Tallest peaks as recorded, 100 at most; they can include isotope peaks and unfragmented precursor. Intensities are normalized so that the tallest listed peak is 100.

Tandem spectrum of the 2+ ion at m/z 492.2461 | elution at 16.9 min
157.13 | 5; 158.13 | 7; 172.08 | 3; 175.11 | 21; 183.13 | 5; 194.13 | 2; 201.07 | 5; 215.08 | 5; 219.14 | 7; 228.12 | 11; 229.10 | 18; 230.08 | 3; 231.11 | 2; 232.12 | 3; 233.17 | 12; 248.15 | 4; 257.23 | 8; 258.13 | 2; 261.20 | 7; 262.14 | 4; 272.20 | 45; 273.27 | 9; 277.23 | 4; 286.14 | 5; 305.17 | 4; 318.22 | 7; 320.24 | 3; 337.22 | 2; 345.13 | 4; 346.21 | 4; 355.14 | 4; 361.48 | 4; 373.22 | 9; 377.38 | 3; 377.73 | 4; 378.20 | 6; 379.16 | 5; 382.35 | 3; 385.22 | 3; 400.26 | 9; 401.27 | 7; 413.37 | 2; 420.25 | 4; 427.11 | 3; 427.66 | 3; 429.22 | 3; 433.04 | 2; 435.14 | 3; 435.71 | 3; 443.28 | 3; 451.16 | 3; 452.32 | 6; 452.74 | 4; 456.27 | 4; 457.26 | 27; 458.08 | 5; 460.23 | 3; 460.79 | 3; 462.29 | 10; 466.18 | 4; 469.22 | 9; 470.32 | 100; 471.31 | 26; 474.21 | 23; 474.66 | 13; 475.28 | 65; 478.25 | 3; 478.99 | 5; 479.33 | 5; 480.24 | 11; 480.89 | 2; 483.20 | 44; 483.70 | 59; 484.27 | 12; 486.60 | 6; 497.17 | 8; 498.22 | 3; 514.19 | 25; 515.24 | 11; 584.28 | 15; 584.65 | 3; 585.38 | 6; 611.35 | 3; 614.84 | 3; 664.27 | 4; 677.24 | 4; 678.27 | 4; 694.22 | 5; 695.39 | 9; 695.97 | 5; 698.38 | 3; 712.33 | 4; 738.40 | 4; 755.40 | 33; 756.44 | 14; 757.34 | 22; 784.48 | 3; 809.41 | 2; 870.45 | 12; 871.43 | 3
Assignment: LDGNNPTPR
Probability: 99%
Modifications: none | Formula: C40H66N14O15 | Mass error: -5.6 ppm | Bond coverage: 8 of 8 | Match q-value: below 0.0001 | Species: Prymnesium parvum
Fragment annotation:
y1	175.11
y2	272.20
y3	373.22
y4	470.32
y5	584.28
y6	698.38
y7	755.40
y8	870.45
b2	229.10
b3	286.14
b4	400.26
b5	514.19
b6	611.35
b7	712.33
b8	809.41
y1-H2O	157.13
y1-NH3	158.13
y4-H2O	452.32
y7-NH3	738.40
b7-NH3	695.39
precursor-H2O++	483.70
y4 iso1	471.31
b5 iso1	515.24
y7 iso1	756.44
y8 iso1	871.43

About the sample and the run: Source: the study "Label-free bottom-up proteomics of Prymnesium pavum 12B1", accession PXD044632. Organism: Prymnesium parvum. The sample: strain: 12B1; material: lyophilized cell pellet; extract: tryptic peptides (urea/SDS lysate). Proteolytic enzyme: trypsin. Spectra were recorded on Orbitrap Fusion using CID fragmentation. The fragment scans are low resolution (about ±0.5 m/z).